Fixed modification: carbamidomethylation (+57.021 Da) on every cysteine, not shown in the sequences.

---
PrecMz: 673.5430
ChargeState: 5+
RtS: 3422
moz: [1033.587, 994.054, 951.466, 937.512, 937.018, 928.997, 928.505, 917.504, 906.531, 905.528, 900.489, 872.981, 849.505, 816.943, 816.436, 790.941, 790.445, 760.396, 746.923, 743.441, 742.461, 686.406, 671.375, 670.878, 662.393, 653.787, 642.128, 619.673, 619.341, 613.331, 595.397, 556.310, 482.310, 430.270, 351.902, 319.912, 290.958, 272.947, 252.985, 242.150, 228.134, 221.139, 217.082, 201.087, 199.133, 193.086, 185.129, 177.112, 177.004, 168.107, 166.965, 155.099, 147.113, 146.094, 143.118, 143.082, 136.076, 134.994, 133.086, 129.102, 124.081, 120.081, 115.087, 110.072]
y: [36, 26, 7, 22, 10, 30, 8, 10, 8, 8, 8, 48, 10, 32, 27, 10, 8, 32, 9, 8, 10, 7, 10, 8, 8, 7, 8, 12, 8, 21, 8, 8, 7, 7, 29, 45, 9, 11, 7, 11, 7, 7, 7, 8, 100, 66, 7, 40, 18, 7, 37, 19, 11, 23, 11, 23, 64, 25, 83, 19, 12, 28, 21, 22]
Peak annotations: y1 +K 147.113, y4 +HVV 482.310, y5 +L 595.397, y5^3 199.133, y6 +F 742.461, y7 +Y 905.528, y8 +Q 1033.587, y11^2 +HAV 670.878, y13^2 +YQ 816.436, y14^2 +L 872.981, y15^2 +Q 937.018, b2 +AA 143.082, b12^2 653.787, y1-H2O 129.102, y15-NH3^2 928.505, a2 115.087, imm. H 110.072, imm. F 120.081, imm. Y 136.076, y11^2 iso1 671.375, y13^2 iso1 816.943, y7 iso1 906.531, y15^2 iso1 937.512
Proposed sequence: AAQEDKAGNYEEALQLYQHAVQYFLHVVK with an M+1 precursor (85%)
Calculated monoisotopic mass: 3361.6731 Da; Matched intensity: 43%; Protein match: Vacuolar protein sorting-associated protein 4B (VPS4B, O75351); Species: Homo sapiens

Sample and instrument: Taxonomy: Homo sapiens. Protease for the digest: trypsin. Spectra were acquired by HCD fragmentation.